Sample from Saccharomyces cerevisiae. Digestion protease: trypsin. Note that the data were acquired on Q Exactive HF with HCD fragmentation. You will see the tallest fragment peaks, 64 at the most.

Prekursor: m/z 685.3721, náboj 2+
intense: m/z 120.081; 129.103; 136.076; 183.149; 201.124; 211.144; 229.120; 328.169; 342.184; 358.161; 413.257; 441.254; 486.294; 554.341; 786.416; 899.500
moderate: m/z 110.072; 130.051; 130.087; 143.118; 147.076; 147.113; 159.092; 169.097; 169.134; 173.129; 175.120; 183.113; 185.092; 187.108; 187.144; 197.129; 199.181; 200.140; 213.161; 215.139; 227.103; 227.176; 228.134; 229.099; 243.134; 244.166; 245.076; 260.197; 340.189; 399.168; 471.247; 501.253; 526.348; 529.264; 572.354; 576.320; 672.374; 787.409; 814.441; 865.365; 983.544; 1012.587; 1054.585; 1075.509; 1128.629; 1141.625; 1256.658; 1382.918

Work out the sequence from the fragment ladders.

Charge 2+ and m/z 685.3721 put the neutral mass of the precursor at 1368.730 Da.

Reading the y ions from the C-terminus, with water plus a proton (19.018) as the start:
y1 147.113: +128.095 = K
y2 260.197: +113.084 = L/I
y4 486.294: +226.097 = a gap that may be E + P (this step gives no order)
y5 672.374: +186.080 = W
y6 786.416: +114.042 = N
y7 899.500: +113.084 = L/I
y8 1012.587: +113.087 = L/I
y9 1141.625: +129.038 = E
y10 1256.658: +115.033 = D
How far from the last y ion to MH+? 113.08 = L/I

b ladder from the N-terminus, baseline proton = 1.007:
b2 229.120: +228.113 = a gap that may be D + L/I, or E + V, or M + P (this step gives no order)
b3 358.161: +129.041 = E
b4 471.247: +113.086 = L/I

What the steps support is LDELLNW[gap 226.097]LK; they leave the rest open. Leu and Ile weigh the same, so both are written L.

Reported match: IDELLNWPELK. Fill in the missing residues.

The gap of 226.097 is PE, calculated 226.095.
Whole peptide: calculated 1368.729 Da, measured 1368.730.

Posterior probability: 99%
Peak identities: 147.113 -> y1; 260.197 -> y2; 486.294 -> y4; 672.374 -> y5; 786.416 -> y6; 899.500 -> y7; 1012.587 -> y8; 1141.625 -> y9; 1256.658 -> y10; 229.120 -> b2; 358.161 -> b3; 471.247 -> b4; 129.103 -> y1-H2O; 130.087 -> y1-NH3; 201.124 -> a2; 340.189 -> int PEL; 159.092 -> imm(W)